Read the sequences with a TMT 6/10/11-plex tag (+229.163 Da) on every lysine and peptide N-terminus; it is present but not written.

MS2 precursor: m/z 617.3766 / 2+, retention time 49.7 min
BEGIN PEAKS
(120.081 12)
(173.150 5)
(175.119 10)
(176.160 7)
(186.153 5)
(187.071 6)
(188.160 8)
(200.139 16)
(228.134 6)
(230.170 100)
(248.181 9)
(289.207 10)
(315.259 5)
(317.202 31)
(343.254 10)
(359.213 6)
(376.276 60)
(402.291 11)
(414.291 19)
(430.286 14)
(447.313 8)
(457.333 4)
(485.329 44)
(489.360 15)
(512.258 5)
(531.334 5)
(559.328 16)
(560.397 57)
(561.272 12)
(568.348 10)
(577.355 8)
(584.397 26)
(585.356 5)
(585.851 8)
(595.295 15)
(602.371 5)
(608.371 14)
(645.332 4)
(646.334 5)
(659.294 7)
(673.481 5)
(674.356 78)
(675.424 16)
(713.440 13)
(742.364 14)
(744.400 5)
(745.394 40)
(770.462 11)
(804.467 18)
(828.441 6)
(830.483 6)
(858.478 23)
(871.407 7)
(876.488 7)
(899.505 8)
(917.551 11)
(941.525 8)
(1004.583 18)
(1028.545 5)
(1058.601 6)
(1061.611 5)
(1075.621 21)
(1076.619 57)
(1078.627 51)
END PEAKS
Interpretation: SIEDAIK (confidence 0.75) or SLEDAIK (confidence 0.20)
I/L variants: identical fragment masses.
Labelled peaks under the best match:
BEGIN PEAKS
(120.081 12) <?>
(173.150 5) <?>
(175.119 10) <?>
(176.160 7) <?>
(186.153 5) <?>
(187.071 6) <?>
(188.160 8) <?>
(200.139 16) <?>
(228.134 6) <?>
(230.170 100) <whole tag>
(248.181 9) <?>
(289.207 10) <a1+>
(315.259 5) <?>
(317.202 31) <b1+>
(343.254 10) <?>
(359.213 6) <?>
(376.276 60) <y1+>
(402.291 11) <a2+>
(414.291 19) <?>
(430.286 14) <b2+>
(447.313 8) <?>
(457.333 4) <?>
(485.329 44) <?>
(489.360 15) <y2+>
(512.258 5) <?>
(531.334 5) <a3+>
(559.328 16) <b3+>
(560.397 57) <y3+>
(561.272 12) <?>
(568.348 10) <?>
(577.355 8) <?>
(584.397 26) <?>
(585.356 5) <?>
(585.851 8) <?>
(595.295 15) <?>
(602.371 5) <?>
(608.371 14) <precursor-H2O++>
(645.332 4) <?>
(646.334 5) <?>
(659.294 7) <?>
(673.481 5) <?>
(674.356 78) <b4+>
(675.424 16) <y4+>
(713.440 13) <?>
(742.364 14) <?>
(744.400 5) <?>
(745.394 40) <b5+>
(770.462 11) <?>
(804.467 18) <y5+>
(828.441 6) <?>
(830.483 6) <a6+>
(858.478 23) <b6+>
(871.407 7) <?>
(876.488 7) <?>
(899.505 8) <?>
(917.551 11) <y6+>
(941.525 8) <?>
(1004.583 18) <?>
(1028.545 5) <?>
(1058.601 6) <?>
(1061.611 5) <?>
(1075.621 21) <?>
(1076.619 57) <?>
(1078.627 51) <?>
END PEAKS

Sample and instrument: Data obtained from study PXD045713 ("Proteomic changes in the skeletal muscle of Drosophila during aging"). Material from Drosophila melanogaster was analysed. The sample was digested using trypsin. Peptides were fragmented with HCD and the spectra were recorded on Orbitrap Fusion.